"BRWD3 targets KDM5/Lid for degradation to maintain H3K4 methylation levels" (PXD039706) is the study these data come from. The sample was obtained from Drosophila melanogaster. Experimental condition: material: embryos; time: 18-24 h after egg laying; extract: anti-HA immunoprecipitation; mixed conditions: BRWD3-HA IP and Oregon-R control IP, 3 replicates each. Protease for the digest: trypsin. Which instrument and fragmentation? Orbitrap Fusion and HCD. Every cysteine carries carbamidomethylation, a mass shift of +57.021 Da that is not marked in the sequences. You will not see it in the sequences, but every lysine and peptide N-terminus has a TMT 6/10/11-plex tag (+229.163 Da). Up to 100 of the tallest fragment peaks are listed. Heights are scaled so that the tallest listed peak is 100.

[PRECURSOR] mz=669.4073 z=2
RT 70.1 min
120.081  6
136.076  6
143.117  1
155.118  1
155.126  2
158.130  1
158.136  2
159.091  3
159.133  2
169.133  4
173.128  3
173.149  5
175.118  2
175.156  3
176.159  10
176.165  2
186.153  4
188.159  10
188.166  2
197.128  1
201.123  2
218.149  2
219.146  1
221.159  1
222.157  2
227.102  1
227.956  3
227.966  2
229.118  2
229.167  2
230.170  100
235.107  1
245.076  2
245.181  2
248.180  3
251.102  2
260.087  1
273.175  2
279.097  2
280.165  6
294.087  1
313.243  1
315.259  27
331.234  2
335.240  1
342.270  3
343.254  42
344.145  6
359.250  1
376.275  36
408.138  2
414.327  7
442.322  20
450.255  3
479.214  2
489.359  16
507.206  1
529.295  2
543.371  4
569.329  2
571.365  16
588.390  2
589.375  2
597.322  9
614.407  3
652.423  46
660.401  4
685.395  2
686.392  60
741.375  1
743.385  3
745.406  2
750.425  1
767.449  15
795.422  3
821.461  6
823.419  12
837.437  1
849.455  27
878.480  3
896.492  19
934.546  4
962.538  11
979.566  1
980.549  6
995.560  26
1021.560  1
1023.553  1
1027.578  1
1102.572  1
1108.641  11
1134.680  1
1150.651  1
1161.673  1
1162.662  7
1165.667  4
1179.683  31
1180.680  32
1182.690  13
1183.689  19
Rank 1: LVEDYLK
ID confidence: 0.99
PTMs: only the fixed ones | Theoretical neutral mass: 1336.8008 Da | Share of listed intensity explained: 64% | Bonds covered: 6 of 6 | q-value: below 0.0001 | Source protein: Alcohol dehydrogenase class-3 (Fdh, P46415) | Protein positions: 336-342 | Organism: Drosophila melanogaster | Neutral mass: 1336.800 Da | Order not shown by the fragments: none
Matched peaks:
- 136.08: immonium Y
- 201.12: internal VE-CO
- 229.12: internal VE
- 230.17: whole tag
- 245.08: internal ED
- 251.10: internal DY-CO
- 279.10: internal DY
- 315.26: a1+
- 343.25: b1+
- 344.15: internal VED
- 359.25: y1-NH3+
- 376.28: y1+
- 408.14: internal EDY
- 414.33: a2+
- 442.32: b2+
- 489.36: y2+
- 507.21: internal VEDY
- 543.37: a3+
- 571.37: b3+
- 652.42: y3+
- 660.40: precursor-H2O++
- 686.39: b4+
- 750.43: y4-NH3+
- 767.45: y4+
- 821.46: a5+
- 849.46: b5+
- 878.48: y5-H2O+
- 896.49: y5+
- 934.55: a6+
- 962.54: b6+
- 995.56: y6+